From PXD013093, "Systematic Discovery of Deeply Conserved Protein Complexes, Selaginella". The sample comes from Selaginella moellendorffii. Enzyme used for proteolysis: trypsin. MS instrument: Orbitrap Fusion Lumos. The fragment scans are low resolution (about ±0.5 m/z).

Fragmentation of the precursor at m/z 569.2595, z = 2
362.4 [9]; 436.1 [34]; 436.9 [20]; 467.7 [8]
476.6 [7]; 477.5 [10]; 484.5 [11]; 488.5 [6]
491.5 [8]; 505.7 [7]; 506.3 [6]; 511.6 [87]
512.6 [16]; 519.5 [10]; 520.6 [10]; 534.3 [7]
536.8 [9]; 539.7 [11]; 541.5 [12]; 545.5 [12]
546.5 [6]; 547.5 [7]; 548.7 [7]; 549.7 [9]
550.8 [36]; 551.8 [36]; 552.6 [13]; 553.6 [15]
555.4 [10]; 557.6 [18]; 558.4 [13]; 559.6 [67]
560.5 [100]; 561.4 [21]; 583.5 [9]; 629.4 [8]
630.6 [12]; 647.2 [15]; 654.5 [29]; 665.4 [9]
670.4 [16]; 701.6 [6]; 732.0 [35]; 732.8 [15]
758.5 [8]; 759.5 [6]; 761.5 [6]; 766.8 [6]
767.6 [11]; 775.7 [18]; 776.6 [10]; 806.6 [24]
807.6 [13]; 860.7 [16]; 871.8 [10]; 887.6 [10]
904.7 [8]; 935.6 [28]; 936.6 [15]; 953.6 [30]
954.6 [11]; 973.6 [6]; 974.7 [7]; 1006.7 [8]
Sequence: MAESDLENTK (secure)
Chemical formula: C45H76N12O20S
Backbone bonds with an ion: 6 of 9
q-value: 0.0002
Organism: Selaginella moellendorffii
Stretches of unproven order: S4-D5, N8-K10
Annotated peaks:
- y(3), 362.4
- y(4), 491.5
- a(5), 506.3
- b(5), 534.3
- parent-H2O²⁺, 560.5
- b(6)-H2O, 629.4
- y(6)-H2O, 701.6
- b(7)-H2O, 758.5
- y(7), 806.6
- y(7) 13C, 807.6
- y(8), 935.6
- y(8) 13C, 936.6
- b(9)-H2O, 973.6
- b(9)-NH3, 974.7
- y(9), 1006.7